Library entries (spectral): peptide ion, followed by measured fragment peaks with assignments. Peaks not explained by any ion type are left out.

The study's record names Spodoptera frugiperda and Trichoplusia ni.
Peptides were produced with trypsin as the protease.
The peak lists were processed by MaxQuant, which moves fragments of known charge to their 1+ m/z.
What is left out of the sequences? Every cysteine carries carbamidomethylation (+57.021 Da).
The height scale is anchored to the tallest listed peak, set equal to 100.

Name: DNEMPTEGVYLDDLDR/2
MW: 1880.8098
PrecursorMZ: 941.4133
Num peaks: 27
136.08 5 Imm-Y
171.11 10 int PT-CO
175.12 52 y1
181.10 9 int PT-H2O
199.11 11 int PT
202.08 7 a2
212.07 12 b2-H2O
213.05 17 b2-NH3
230.08 94 b2
270.11 9 int TEG-H2O
288.12 8 int TEG
310.14 11 int PTE-H2O
328.15 11 int PTE
331.12 11 a3
341.11 7 b3-H2O
342.09 36 b3-NH3
359.12 94 b3
385.17 7 int PTEG
403.23 28 y3
518.26 29 y4
633.28 11 y5
746.37 12 y6
909.43 32 y7
1065.52 39 y9
1194.57 15 y10
1295.61 11 y11
1392.66 100 y12
Estimated confidence: high

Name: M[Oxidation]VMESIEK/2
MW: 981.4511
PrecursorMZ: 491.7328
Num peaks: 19
129.10 82 y1-H2O
130.09 52 y1-NH3
147.11 70 y1
183.11 8 b2-CH4SO
219.12 100 a2
247.11 18 b2
258.14 61 y2-H2O
276.15 32 y2
330.11 11 int MES-H2O
348.12 16 int MES
378.15 7 b3
389.24 8 y3
443.19 11 b4-CH4SO
476.27 29 y4
530.22 8 b5-CH4SO
587.30 14 y5-H2O
605.31 20 y5
736.35 39 y6
835.42 7 y7
Estimated confidence: high

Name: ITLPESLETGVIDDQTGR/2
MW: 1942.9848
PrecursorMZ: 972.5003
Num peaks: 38
173.13 5 int SL-CO
175.12 12 y1
183.15 7 int LP-CO
187.14 17 a2
197.13 52 b2-H2O
199.11 33 int PE-CO
201.12 7 int SL
211.14 9 int LP
215.14 26 b2
227.10 59 int PE
232.14 10 y2
296.12 24 int PES-H2O
310.21 25 b3-H2O
314.13 56 int PES
330.16 7 int ESL
333.19 10 y3
340.19 10 int LPE
427.22 20 int LPES
461.25 51 y4
556.26 24 int PESLE
576.27 55 y5
623.34 8 b6-H2O
657.31 8 int PESLET
691.30 34 y6
804.38 55 y7
903.46 20 y8
960.47 78 y9
1043.51 5 y10-H2O
1061.52 100 y10
1172.55 22 y11-H2O
1190.57 81 y11
1303.65 35 y12
1372.67 7 y13-H2O
1390.68 59 y13
1501.72 6 y14-H2O
1519.73 17 y14
1598.77 15 y15-H2O
1616.78 94 y15
Estimated confidence: high

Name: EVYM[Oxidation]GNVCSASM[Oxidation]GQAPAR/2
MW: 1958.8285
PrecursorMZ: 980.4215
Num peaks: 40
136.08 56 Imm-Y
175.12 29 y1
201.12 24 a2
205.06 13 int M[Oxidation]G
211.11 5 b2-H2O
229.12 21 b2
246.16 5 y2
311.11 22 int YM[Oxidation]
319.11 16 int M[Oxidation]GN
326.18 9 y3-NH3
343.21 80 y3
368.13 8 int YM[Oxidation]G
374.17 37 b3-H2O
392.18 17 b3
397.22 5 y4-NH3
414.25 43 y4
418.17 16 int M[Oxidation]GNV
521.21 18 b4-H2O
578.22 6 b5-H2O
599.33 27 y6
692.27 7 b6-H2O
693.26 8 b6-NH3
746.36 11 y7
769.39 30 y8-CH4SO
791.34 18 b7-H2O
833.39 26 y8
840.44 20 y9-CH4SO
904.43 14 y9
927.46 42 y10-CH4SO
991.46 32 y10
1087.49 100 y11-CH4SO
1133.48 8 y11-H2O
1151.49 68 y11
1186.56 32 y12-CH4SO
1250.56 18 y12
1300.60 8 y13-CH4SO
1357.63 54 y14-CH4SO
1364.60 8 y13
1421.62 24 y14
1504.66 6 y15-CH4SO
Estimated confidence: high

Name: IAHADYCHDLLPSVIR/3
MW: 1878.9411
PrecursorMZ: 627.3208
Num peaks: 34
110.07 83 Imm-H
133.04 4 Imm-C(cam)
136.08 17 Imm-Y
157.13 11 a2
175.12 21 y1
181.11 8 int AH-CO
185.13 6 b2
209.10 23 int AH
253.09 9 int HD
266.15 5 int PSV-H2O
284.16 6 int PSV
304.18 4 b3-H2O
322.19 18 b3
324.13 5 int HAD
474.30 6 y4
487.19 7 int HADY
508.25 4 b5
554.33 8 y5-NH3
571.36 100 y5
576.19 4 int DYCH
684.44 24 y6
797.52 27 y7
831.34 5 b7
912.55 25 y8
1049.61 16 y9
1055.43 4 a9
1083.43 51 b9
1168.52 4 a10
1196.52 8 b10
1209.65 4 y10
1372.70 5 y11
1487.73 4 y12
1558.77 10 y13
1695.83 4 y14
Estimated confidence: high